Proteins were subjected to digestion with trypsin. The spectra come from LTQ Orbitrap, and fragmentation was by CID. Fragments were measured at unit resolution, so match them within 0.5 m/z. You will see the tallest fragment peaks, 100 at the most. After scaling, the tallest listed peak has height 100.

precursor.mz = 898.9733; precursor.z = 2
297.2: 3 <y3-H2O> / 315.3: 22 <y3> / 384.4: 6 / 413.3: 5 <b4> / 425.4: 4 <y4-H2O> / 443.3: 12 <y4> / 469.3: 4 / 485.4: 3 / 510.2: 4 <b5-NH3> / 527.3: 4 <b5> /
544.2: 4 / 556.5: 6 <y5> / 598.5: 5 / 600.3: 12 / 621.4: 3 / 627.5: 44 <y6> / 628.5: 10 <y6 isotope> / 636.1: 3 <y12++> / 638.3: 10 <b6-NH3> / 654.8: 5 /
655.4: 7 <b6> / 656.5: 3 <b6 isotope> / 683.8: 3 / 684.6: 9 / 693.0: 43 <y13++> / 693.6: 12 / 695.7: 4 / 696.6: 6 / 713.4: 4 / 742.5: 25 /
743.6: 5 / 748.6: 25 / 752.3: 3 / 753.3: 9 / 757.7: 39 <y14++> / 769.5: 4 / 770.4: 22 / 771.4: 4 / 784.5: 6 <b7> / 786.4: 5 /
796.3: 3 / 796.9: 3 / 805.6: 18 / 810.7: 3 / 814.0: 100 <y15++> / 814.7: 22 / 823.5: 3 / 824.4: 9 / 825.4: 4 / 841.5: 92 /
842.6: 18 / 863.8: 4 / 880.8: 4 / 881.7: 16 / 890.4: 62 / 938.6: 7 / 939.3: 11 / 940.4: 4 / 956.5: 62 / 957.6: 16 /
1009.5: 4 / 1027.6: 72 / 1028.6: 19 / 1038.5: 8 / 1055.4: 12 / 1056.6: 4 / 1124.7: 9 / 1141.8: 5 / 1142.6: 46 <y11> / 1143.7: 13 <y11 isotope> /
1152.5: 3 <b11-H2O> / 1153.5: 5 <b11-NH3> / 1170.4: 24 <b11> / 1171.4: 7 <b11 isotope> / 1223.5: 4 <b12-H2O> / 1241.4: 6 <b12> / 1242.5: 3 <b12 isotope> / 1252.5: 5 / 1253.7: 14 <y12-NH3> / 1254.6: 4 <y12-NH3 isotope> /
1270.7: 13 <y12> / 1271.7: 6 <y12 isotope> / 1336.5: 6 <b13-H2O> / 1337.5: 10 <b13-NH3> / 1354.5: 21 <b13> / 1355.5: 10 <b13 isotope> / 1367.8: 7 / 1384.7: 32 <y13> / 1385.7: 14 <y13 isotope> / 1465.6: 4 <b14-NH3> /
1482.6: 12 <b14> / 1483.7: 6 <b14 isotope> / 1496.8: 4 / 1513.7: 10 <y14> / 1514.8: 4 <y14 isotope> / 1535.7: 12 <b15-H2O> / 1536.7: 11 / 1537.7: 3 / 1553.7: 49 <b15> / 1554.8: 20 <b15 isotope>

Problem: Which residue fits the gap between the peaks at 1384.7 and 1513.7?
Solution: The spacing comes out at 129.0. That corresponds to glutamate (E), residue mass 129.0.

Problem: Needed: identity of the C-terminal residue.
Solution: Lysine, K.

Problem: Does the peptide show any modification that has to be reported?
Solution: The answer is no.

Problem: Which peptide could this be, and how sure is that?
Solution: AVLENQEADAEALKAPK
Conf.: very high